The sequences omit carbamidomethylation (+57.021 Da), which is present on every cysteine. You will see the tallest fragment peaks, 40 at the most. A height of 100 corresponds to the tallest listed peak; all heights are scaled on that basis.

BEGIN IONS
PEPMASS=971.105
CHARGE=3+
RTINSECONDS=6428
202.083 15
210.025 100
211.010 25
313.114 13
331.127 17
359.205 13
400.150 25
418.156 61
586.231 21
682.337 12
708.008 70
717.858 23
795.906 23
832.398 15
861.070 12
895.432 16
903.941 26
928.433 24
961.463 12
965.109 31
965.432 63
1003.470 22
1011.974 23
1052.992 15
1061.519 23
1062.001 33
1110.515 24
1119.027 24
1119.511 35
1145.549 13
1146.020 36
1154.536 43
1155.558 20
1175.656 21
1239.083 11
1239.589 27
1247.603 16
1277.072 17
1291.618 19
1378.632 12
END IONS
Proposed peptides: {"[Acetyl]-SSNSWADVSESERAPSGGGWGYSRPSR": "fairly confident"}
Mods: acetylation on the N-terminus; Elemental formula: C122H179N39O45; Bonds covered: 11 of 26; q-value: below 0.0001; Protein's organism: Arabidopsis thaliana; Measured neutral mass: 2910.293 Da; Order not shown by the fragments: S1-N3, S9-E10, S11-E12, P15-R24, P25-R27
Matched peaks: 202.083 = internal SN, 313.114 = b3-H2O, 331.127 = b3, 359.205 = y3, 400.150 = b4-H2O, 418.156 = b4, 586.231 = b5-H2O, 682.337 = y13 2+, 717.858 = y14 2+, 795.906 = y15 2+, 861.070 = y24 3+, 895.432 = y17-NH3 2+, 903.941 = y17 2+, 965.109 = parent-H2O 3+, 965.432 = parent-NH3 3+, 1003.470 = y19-NH3 2+, 1011.974 = y19 2+, 1052.992 = y20-NH3 2+, 1061.519 = y20 2+, 1110.515 = y21-NH3 2+, 1119.027 = y21 2+, 1145.549 = y22-H2O 2+, 1146.020 = y22-NH3 2+, 1154.536 = y22 2+, 1239.083 = y23-NH3 2+, 1239.589 = y23-NH3 2+ isotope, 1247.603 = y23 2+, 1277.072 = b24 2+

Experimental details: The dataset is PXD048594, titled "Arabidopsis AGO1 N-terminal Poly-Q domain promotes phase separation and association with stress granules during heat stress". Origin (species): Arabidopsis thaliana. Conditions of this sample: material: seedlings, GFP immunoprecipitate. Protein cleavage by trypsin. Spectra were acquired on Q Exactive Plus.